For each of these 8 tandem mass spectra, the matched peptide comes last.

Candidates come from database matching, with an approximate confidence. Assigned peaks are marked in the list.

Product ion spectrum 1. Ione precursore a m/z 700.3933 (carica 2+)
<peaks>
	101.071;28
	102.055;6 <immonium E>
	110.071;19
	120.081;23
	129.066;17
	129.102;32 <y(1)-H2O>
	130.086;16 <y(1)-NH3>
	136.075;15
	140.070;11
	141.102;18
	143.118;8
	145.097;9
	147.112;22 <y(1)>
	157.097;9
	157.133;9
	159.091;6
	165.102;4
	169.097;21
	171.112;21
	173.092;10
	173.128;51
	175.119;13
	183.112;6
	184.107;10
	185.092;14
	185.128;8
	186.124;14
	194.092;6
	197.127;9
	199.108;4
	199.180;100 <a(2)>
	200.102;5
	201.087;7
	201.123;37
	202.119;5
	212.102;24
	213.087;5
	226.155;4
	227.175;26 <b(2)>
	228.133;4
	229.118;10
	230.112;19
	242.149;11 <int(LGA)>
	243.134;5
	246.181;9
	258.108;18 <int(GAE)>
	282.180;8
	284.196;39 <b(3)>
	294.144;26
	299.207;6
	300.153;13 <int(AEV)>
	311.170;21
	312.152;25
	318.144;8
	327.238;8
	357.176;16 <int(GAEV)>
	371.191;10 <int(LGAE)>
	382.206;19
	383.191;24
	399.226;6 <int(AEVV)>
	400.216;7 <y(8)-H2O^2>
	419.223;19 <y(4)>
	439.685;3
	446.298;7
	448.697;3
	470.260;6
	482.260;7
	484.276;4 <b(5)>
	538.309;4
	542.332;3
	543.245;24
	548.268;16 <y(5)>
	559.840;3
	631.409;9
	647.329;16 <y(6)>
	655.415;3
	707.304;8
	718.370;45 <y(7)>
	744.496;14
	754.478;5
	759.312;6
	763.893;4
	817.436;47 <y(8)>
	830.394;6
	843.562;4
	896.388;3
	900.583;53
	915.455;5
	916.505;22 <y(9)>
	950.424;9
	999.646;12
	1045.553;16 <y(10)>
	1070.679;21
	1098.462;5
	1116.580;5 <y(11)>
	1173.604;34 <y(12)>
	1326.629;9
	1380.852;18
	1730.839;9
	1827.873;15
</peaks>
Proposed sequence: ILGAEVVAVENGTK, probability 99%
Theoretical neutral mass: 1398.7718 Da
Precursor error: +0.1 ppm
Share of listed intensity explained: 37%

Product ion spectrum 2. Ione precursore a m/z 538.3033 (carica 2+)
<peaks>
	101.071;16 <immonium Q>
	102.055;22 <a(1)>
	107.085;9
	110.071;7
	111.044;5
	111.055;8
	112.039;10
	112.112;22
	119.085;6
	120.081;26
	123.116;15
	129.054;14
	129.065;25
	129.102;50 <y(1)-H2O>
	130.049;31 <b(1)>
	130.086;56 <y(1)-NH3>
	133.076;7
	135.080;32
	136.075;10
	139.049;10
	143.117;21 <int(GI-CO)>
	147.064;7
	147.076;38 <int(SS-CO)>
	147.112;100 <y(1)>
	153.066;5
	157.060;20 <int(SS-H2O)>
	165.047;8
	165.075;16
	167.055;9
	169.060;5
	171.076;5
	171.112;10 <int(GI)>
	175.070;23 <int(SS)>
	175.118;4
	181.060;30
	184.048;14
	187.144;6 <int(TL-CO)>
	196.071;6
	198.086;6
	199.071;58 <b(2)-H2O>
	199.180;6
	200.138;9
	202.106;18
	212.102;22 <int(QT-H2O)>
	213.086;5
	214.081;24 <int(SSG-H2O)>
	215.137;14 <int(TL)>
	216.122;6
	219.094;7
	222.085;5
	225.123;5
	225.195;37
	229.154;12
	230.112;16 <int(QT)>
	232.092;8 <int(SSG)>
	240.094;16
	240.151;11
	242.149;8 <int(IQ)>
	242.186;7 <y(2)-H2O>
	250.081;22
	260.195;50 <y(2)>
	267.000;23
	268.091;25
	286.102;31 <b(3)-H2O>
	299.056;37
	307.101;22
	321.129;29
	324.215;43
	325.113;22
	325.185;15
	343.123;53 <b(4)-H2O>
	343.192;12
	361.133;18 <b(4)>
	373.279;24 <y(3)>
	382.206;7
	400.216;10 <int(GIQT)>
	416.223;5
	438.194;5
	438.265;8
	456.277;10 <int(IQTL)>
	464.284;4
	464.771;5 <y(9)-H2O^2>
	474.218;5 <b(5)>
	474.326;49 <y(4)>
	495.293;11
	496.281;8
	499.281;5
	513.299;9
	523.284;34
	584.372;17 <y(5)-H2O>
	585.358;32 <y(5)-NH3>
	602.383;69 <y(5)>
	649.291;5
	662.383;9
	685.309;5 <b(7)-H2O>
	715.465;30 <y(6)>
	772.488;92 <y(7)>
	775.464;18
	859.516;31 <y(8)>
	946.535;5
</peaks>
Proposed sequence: (ac)-SSSGIQTLLK, probability 99%
Theoretical neutral mass: 1074.5921 Da
Precursor error: -0.0 ppm
Share of listed intensity explained: 56%

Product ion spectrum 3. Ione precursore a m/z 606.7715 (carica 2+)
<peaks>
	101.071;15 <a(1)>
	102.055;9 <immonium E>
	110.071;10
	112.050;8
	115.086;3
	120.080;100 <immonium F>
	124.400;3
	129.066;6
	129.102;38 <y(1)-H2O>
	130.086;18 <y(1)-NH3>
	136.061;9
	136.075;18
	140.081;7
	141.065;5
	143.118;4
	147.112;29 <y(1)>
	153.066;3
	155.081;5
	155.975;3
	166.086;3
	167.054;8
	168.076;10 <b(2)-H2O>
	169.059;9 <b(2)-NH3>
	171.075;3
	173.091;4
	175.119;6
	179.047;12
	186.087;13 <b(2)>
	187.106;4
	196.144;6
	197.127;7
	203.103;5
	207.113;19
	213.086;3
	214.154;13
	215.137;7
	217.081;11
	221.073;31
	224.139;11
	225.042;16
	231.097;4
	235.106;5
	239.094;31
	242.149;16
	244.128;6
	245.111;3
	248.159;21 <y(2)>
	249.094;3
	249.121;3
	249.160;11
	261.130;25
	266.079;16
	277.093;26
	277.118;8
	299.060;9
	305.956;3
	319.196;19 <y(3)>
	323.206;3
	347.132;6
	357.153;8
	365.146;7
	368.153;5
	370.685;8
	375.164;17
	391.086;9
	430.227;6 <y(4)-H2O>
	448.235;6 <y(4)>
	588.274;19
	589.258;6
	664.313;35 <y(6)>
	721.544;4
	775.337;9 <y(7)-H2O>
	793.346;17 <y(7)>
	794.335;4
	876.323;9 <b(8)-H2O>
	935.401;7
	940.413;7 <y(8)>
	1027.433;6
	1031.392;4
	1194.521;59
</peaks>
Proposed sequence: QGSFESEEATK, probability 99%
Theoretical neutral mass: 1211.5306 Da
Precursor error: -1.8 ppm
Share of listed intensity explained: 38%

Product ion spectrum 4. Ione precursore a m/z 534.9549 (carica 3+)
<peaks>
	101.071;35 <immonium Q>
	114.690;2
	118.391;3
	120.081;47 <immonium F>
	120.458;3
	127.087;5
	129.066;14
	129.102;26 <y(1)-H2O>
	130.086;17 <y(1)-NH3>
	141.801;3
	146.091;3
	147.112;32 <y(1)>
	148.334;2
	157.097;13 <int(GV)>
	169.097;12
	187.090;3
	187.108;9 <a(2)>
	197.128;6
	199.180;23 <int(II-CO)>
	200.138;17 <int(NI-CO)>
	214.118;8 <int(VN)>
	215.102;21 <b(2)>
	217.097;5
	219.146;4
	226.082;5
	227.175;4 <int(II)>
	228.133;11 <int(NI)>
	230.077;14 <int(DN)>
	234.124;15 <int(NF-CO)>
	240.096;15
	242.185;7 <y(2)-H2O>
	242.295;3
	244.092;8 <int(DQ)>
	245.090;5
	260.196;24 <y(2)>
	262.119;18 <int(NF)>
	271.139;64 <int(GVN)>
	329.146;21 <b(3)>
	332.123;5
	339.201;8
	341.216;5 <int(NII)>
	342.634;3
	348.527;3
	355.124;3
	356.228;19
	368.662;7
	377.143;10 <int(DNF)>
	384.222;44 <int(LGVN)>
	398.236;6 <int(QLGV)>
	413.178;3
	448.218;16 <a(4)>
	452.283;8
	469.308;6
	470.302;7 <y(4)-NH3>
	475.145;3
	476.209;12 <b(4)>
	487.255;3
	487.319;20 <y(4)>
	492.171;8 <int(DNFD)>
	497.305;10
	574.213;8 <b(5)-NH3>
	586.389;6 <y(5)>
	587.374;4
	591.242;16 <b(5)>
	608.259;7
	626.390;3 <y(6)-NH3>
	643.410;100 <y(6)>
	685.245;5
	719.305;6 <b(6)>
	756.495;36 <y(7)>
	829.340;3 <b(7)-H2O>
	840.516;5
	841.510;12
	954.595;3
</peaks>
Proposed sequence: VDNFDQQLGVNIIK, probability 99%
Theoretical neutral mass: 1601.8413 Da
Precursor error: +1.0 ppm
Share of listed intensity explained: 78%

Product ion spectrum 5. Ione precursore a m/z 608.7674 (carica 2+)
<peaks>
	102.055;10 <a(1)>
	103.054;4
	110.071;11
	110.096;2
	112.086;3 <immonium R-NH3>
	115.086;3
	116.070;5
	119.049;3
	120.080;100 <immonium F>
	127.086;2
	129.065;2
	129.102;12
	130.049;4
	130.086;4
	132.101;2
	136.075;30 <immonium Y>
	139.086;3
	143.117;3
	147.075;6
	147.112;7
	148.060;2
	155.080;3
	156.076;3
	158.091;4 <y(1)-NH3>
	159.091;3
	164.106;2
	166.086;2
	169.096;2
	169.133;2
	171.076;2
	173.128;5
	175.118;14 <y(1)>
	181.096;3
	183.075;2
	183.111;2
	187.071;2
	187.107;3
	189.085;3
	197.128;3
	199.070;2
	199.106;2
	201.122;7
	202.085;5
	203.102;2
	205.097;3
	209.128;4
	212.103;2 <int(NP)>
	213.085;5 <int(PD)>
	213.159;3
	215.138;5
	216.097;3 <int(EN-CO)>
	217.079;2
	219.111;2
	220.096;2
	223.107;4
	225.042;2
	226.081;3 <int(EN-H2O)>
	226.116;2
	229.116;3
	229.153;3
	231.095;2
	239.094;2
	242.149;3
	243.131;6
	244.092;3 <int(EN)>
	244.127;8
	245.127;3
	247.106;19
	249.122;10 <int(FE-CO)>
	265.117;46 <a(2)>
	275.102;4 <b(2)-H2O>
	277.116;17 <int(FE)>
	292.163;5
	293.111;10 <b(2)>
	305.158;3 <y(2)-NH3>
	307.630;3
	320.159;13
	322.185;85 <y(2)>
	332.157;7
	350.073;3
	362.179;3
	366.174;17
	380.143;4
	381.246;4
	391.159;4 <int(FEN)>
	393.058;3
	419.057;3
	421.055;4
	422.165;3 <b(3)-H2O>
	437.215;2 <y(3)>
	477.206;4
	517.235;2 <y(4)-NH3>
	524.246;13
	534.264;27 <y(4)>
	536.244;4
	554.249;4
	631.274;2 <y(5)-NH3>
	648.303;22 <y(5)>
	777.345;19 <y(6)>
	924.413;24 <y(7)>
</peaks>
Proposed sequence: EYFENPDFR, probability 99%
Theoretical neutral mass: 1215.5197 Da
Precursor error: +0.5 ppm
Share of listed intensity explained: 60%

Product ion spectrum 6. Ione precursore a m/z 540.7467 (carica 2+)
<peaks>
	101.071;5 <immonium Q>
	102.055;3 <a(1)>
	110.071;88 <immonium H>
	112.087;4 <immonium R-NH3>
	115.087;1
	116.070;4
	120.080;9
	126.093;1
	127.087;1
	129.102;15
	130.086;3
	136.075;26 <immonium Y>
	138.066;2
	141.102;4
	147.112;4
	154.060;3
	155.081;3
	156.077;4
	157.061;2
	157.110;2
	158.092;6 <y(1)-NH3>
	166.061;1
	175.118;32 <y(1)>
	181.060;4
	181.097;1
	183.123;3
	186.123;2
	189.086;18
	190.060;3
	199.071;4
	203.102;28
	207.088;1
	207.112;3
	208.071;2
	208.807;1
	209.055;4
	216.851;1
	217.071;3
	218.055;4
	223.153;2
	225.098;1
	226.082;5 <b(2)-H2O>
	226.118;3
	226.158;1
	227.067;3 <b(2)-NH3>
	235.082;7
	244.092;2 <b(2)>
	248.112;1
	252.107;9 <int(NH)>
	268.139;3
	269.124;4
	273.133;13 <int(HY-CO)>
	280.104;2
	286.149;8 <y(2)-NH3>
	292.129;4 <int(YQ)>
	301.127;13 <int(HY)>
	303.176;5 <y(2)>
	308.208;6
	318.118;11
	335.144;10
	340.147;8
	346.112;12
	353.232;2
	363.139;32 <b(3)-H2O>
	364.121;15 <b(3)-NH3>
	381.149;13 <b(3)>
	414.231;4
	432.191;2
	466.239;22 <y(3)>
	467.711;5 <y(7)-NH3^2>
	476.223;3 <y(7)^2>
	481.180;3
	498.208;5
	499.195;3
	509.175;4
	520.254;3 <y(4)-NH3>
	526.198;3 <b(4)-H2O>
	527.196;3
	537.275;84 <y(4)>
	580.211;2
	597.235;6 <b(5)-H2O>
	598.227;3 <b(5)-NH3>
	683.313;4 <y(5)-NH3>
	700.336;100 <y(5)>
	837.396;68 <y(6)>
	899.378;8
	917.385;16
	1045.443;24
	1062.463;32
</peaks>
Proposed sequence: ENHYAYQR, probability 99%
Theoretical neutral mass: 1079.4785 Da
Precursor error: +0.4 ppm
Share of listed intensity explained: 64%

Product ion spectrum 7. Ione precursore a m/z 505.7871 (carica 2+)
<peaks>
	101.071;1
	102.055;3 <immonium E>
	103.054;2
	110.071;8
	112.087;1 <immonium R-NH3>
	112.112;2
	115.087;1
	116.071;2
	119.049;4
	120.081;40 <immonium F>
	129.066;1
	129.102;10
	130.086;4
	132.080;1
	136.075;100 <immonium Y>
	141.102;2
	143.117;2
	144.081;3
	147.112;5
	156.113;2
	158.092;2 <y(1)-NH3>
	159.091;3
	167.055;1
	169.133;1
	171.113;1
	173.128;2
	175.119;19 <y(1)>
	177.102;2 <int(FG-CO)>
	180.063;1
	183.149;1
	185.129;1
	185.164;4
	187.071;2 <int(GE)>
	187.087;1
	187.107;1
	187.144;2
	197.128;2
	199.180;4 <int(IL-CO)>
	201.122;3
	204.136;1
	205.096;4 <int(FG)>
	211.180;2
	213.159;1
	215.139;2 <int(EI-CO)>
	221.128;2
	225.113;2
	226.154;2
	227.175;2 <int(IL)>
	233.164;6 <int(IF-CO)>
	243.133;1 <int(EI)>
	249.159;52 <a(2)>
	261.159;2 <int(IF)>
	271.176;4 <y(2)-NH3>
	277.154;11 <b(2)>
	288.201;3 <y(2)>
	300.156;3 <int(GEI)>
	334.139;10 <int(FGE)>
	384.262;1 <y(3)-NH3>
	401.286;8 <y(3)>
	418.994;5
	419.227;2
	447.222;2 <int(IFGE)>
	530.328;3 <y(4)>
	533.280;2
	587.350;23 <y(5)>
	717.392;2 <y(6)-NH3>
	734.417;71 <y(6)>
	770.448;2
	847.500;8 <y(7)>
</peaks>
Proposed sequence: YIFGEILR, probability 99%
Theoretical neutral mass: 1009.5597 Da
Precursor error: -0.0 ppm
Share of listed intensity explained: 81%

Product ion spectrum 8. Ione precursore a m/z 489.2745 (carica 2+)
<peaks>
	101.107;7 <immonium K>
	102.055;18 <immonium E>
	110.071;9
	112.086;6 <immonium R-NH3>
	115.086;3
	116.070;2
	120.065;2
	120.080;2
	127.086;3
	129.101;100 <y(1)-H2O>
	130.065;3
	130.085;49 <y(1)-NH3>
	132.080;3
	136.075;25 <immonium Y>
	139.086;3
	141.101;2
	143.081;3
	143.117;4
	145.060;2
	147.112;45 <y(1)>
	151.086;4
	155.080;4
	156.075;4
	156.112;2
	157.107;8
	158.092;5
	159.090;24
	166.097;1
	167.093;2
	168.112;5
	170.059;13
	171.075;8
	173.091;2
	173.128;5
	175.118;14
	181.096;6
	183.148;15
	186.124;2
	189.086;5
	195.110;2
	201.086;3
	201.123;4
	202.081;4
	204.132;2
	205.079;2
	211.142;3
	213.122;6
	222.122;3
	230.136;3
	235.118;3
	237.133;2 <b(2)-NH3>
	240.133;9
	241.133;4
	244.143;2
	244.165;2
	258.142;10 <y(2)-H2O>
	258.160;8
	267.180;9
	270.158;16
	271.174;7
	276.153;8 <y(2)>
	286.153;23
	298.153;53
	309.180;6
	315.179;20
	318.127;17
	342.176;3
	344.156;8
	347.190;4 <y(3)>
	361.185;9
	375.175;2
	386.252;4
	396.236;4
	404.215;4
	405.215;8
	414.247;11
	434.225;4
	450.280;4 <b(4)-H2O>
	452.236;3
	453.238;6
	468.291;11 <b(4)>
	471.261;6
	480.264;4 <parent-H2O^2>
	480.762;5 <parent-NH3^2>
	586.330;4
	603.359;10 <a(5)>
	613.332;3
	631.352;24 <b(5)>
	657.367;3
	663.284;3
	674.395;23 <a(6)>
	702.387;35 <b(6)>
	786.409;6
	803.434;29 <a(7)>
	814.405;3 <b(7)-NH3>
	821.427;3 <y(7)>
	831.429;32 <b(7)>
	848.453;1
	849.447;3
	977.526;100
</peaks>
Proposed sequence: RPLTYAEK, probability 99%
Theoretical neutral mass: 976.5342 Da
Precursor error: +0.3 ppm
Share of listed intensity explained: 44%

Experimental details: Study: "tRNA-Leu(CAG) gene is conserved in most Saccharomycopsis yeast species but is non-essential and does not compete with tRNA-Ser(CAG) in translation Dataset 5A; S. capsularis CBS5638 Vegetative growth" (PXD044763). The biological source of the sample is Saccharomycopsis capsularis. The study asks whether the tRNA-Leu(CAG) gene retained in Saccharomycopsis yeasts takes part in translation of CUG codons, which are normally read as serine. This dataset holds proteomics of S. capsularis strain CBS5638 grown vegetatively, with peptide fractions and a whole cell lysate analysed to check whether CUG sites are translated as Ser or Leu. Protease: trypsin. Source instrument: Q Exactive. Multiply charged fragments may be listed at their singly charged m/z, since the data were charge-deconvoluted.